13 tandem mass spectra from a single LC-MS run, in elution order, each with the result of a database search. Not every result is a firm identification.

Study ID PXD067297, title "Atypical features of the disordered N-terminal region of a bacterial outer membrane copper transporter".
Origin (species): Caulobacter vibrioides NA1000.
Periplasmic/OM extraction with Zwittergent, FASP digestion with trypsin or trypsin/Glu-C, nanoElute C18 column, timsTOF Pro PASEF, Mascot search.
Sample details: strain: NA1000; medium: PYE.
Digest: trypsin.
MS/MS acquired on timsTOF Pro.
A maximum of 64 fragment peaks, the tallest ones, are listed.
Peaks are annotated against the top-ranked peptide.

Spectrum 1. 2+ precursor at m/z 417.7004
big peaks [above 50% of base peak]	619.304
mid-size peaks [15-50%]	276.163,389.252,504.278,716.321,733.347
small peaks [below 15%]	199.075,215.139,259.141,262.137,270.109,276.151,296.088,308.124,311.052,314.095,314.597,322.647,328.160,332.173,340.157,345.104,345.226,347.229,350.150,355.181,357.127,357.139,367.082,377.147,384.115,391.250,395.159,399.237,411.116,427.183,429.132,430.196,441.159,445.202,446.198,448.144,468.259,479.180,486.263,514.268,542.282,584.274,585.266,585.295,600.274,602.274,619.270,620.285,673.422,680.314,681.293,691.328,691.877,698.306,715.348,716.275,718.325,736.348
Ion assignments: 215.14 -> internal IT, 259.14 -> y2-17, 314.10 -> b3-17, 345.10 -> internal NDD, 389.25 -> y3, 486.26 -> y4-18, 504.28 -> y4, 602.27 -> y5-17, 619.30 -> y5, 716.32 -> y6-17, 733.35 -> y6
Peptide candidates:
1) TNDDITR (confidence 99%)
Calculated mass: 833.3879 Da
Protein match: Methyl-accepting chemotaxis protein (CCNA_00543, A0A0H3C4X3)

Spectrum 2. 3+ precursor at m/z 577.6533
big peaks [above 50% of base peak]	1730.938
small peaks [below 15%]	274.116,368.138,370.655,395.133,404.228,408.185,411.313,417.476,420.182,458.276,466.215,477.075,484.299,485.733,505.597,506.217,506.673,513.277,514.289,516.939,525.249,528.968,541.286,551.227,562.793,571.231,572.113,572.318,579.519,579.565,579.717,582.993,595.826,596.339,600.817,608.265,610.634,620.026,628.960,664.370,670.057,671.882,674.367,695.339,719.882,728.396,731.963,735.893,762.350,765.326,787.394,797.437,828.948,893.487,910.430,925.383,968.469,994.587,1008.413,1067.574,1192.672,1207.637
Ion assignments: 404.23 -> b3, 541.29 -> b4, 595.83 -> y11(2+), 664.37 -> y12(2+), 719.88 -> y13-17(2+), 728.40 -> y13(2+), 735.89 -> b12(2+), 893.49 -> y8, 1730.94 -> precursor
Peptide candidates:
1) FKQHPTVRPHLEGGK (confidence 90%)
Calculated mass: 1729.9376 Da
Protein match: Electron transfer flavoprotein-ubiquinone oxidoreductase (fzeA, A0A0H3C7Z9)

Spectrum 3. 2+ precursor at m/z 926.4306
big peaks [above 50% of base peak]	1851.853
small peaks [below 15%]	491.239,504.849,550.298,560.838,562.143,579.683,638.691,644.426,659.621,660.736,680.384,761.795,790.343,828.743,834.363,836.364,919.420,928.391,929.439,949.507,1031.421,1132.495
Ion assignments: 491.24 -> y4, 790.34 -> y14-17(2+), 834.36 -> y7, 1851.85 -> precursor
Peptide candidates:
1) GVVHAGREPDMPDNMAR (confidence 60%)

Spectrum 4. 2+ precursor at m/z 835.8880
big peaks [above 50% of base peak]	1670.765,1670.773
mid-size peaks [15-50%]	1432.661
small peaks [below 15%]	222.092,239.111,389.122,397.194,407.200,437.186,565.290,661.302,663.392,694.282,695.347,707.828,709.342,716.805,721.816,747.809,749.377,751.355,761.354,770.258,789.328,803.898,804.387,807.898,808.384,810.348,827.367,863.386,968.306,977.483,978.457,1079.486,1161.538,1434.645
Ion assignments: 239.11 -> b2, 407.20 -> b4, 437.19 -> y3, 661.30 -> y5-17, 707.83 -> y13-18(2+), 751.36 -> b7, 808.38 -> b8, 827.37 -> precursor-17(2+), 1432.66 -> y13, 1670.77 -> precursor
Peptide candidates:
1) THPAWTGGNAQLM[Oxidation]DR (confidence 90%)
Calculated mass: 1669.7631 Da
Protein match: Large ribosomal subunit protein bL31 (rpmE, B8H4M5)

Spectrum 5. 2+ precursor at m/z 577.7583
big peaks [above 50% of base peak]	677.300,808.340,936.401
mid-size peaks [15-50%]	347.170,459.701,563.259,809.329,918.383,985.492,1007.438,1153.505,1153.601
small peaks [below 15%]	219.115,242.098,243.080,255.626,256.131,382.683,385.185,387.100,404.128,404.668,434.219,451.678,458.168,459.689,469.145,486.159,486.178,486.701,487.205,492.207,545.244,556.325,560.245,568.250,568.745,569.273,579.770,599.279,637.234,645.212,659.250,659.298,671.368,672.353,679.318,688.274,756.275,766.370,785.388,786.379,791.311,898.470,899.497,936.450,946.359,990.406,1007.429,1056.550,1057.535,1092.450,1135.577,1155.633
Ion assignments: 219.12 -> b2, 347.17 -> b3, 404.67 -> y6(2+), 434.22 -> y3, 459.70 -> y7-18(2+), 545.24 -> y4-18, 563.26 -> y4, 568.75 -> precursor-18(2+), 659.30 -> y5-18, 677.30 -> y5, 791.31 -> y6-17, 808.34 -> y6, 918.38 -> y7-18, 936.40 -> y7, 990.41 -> y8-17, 1007.44 -> y8
Peptide candidates:
1) FAQMNEC[Carbamidomethyl]VR (confidence 99%)
Calculated mass: 1153.5008 Da
Protein match: Valine--tRNA ligase (valS, Q9A8N3)

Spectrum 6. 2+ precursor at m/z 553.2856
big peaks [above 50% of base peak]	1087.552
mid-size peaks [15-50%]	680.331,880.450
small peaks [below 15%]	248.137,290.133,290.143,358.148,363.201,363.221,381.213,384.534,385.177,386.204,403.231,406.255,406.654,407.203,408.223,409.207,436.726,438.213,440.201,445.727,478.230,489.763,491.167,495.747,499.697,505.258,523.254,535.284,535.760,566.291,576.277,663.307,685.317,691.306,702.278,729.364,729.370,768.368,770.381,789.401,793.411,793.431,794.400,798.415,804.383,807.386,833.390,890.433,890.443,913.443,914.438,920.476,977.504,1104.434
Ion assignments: 290.14 -> y2, 386.20 -> y3-17, 403.23 -> y3, 408.22 -> b4-18, 409.21 -> b4-17, 478.23 -> internal SINY, 523.25 -> b5-17, 566.29 -> y4, 663.31 -> y5-17, 680.33 -> y5, 685.32 -> b6-18, 793.41 -> y6, 798.42 -> b7-18, 880.45 -> y7, 913.44 -> b8-18, 914.44 -> b8-17, 977.50 -> y8
Peptide candidates:
1) QPSINYLDR (confidence 99%)
Calculated mass: 1104.5564 Da
Protein match: Multimodular transpeptidase-transglycosylase PbpX (pbpX, A0A0H3C6C5)

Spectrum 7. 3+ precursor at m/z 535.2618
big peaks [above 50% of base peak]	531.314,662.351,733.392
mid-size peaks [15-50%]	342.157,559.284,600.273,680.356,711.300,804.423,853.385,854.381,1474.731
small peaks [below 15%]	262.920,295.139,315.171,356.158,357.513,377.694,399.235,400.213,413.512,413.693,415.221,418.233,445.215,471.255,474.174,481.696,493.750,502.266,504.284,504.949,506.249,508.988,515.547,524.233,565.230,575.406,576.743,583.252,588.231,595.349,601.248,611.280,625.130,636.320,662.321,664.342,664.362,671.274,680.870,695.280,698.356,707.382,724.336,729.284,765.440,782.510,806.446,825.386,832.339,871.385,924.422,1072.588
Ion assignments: 356.16 -> b6-18(2+), 400.21 -> y4-18, 418.23 -> y4, 493.75 -> y10-17(2+), 502.27 -> y10(2+), 531.31 -> y5, 583.25 -> b5-18, 601.25 -> b5, 636.32 -> y12-17(2+), 662.35 -> y6, 680.36 -> y13(2+), 711.30 -> b6-18, 733.39 -> y7, 804.42 -> y8, 853.39 -> b8-18, 854.38 -> b8-17, 871.39 -> b8, 924.42 -> b9-18, 1474.73 -> y14
Peptide candidates:
1) EDAERQAAAMLEAAK (confidence 99%)
Calculated mass: 1602.7672 Da
Protein match: ATP synthase subunit b (atpF, Q9AB66)

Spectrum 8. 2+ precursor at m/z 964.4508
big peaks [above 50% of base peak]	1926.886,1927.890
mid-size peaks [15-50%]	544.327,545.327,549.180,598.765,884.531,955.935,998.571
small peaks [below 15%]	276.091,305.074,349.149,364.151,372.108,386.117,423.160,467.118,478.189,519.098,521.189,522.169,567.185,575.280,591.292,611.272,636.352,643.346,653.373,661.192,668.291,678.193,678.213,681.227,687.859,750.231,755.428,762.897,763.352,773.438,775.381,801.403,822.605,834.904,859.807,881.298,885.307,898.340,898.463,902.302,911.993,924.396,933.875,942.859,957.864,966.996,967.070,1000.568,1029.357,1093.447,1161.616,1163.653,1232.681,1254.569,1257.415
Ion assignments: 349.15 -> internal AYN, 364.15 -> internal YEA, 386.12 -> b3-18, 478.19 -> internal EAYN, 544.33 -> y5, 549.18 -> b4-18, 567.19 -> b4, 678.21 -> b5-18, 750.23 -> b6-17, 762.90 -> y13(2+), 884.53 -> y8, 955.94 -> precursor-17(2+), 998.57 -> y9, 1161.62 -> y10, 1232.68 -> y11, 1927.89 -> precursor
Peptide candidates:
1) ENC[Carbamidomethyl]YEAYNIQVQGLAR (confidence 90%)
Calculated mass: 1926.8894 Da
Protein match: Glutamine-dependent NAD(+) synthetase (nadE, A0A0H3CE54)

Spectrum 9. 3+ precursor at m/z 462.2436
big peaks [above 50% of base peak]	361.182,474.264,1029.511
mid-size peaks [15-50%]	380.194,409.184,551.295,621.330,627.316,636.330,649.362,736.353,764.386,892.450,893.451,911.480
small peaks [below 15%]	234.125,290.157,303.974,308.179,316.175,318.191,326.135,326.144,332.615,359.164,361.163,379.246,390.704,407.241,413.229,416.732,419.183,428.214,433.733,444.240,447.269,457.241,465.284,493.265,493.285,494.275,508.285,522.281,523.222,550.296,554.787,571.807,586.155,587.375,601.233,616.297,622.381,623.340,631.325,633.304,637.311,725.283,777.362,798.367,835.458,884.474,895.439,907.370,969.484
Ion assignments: 361.18 -> y3, 380.19 -> internal ELH, 407.24 -> internal LHGV, 409.18 -> internal HGVD, 457.24 -> y4-17, 465.28 -> a4, 474.26 -> y4, 493.29 -> b4, 550.30 -> b5, 571.81 -> y10(2+), 621.33 -> y5, 627.32 -> y11-18(2+), 636.33 -> y11(2+), 649.36 -> b6, 736.35 -> y6, 764.39 -> b7, 892.45 -> y8, 893.45 -> b8-18, 1029.51 -> y9
Peptide candidates:
1) IELHGVDFLGER (confidence 99%)
Calculated mass: 1383.7147 Da
Protein match: NAD/mycothiol-dependent formaldehyde dehydrogenase (CCNA_03124, A0A0H3CBH0)

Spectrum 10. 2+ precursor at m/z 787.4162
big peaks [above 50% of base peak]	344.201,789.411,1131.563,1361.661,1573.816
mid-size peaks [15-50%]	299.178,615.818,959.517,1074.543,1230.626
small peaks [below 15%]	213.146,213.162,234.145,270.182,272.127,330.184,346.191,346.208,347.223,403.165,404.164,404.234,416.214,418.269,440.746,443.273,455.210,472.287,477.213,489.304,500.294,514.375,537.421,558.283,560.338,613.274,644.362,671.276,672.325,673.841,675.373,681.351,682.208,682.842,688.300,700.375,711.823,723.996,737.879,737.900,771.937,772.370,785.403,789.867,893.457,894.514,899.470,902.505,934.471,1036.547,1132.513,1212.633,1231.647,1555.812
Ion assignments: 213.16 -> b2, 234.15 -> y2, 272.13 -> internal VGD, 344.20 -> b3, 347.22 -> y3, 403.17 -> internal MVGD, 418.27 -> y4, 443.27 -> b4, 489.30 -> y5, 500.29 -> b5, 560.34 -> y6, 615.82 -> y13(2+), 672.33 -> b7, 675.37 -> y7, 681.35 -> y14(2+), 737.88 -> y15(2+), 772.37 -> y8-17, 789.41 -> y8, 899.47 -> b9, 902.51 -> y9, 959.52 -> y10, 1074.54 -> y11, 1131.56 -> y12, 1212.63 -> y13-18, 1230.63 -> y13, 1361.66 -> y14
Peptide candidates:
1) VLMVGDGLNDAAALSK (confidence 99%)
Calculated mass: 1572.8181 Da
Protein match: E1-E2 cation pump ATPase fixI (fixI, A0A0H3C6P0)

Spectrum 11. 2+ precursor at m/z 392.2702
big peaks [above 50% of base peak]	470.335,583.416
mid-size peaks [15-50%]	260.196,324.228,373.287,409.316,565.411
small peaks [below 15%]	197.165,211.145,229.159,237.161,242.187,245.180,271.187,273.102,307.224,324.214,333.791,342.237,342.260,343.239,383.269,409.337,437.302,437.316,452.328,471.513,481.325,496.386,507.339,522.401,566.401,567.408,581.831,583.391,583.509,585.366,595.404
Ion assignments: 211.15 -> internal LP, 242.19 -> y2-18, 260.20 -> y2, 324.23 -> internal LLP, 373.29 -> y3, 383.27 -> precursor-18(2+), 470.34 -> y4, 566.40 -> y5-17, 583.42 -> y5
Peptide candidates:
1) SLLPLLK (confidence 90%)
Calculated mass: 782.5266 Da
Protein match: Phosphoribosylformylglycinamidine cyclo-ligase (purM, A0A0H3C924)

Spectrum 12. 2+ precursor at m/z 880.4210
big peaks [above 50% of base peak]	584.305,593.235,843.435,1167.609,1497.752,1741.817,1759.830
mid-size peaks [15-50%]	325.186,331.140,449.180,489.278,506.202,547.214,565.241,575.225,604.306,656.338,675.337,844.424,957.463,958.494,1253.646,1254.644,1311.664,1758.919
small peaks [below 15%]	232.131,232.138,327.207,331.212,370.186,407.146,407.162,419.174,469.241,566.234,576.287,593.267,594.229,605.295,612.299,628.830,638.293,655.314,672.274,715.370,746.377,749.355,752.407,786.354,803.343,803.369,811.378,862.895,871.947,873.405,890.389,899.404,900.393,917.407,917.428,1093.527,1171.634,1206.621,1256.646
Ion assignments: 232.14 -> y2, 325.19 -> internal PLN, 331.14 -> internal WGS, 331.21 -> y3, 449.18 -> b3, 489.28 -> y5, 506.20 -> b4, 565.24 -> a5, 575.23 -> b5-18, 584.31 -> y12(2+), 593.24 -> b5, 604.31 -> y6, 656.34 -> y14(2+), 672.27 -> b6-18, 675.34 -> y7, 746.38 -> y8, 803.37 -> b7, 843.44 -> y9, 899.40 -> b8-18, 900.39 -> b8-17, 917.41 -> b8, 957.46 -> y10, 1167.61 -> y12, 1254.64 -> y13, 1311.66 -> y14, 1497.75 -> y15, 1759.83 -> precursor
Peptide candidates:
1) DFWGSPLNPAADSAVGR (confidence 99%)
Calculated mass: 1758.8325 Da
Protein match: Poly(3-hydroxyalkanoate) depolymerase (CCNA_00250, A0A0H3C4T8)

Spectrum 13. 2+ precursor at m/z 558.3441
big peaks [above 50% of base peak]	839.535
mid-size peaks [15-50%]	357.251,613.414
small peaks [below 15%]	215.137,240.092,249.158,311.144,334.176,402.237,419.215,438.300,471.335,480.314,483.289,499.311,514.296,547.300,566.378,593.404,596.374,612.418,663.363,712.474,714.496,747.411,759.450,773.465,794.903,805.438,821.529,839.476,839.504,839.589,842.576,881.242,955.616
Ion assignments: 249.16 -> a2, 334.18 -> b3, 357.25 -> y3, 612.42 -> y6, 759.45 -> b8, 839.54 -> y9
Peptide candidates:
1) YLGAVAALLPK (confidence 90%)
Calculated mass: 1114.6750 Da
Protein match: Uncharacterized protein (CCNA_03063, A0A0H3CAN2)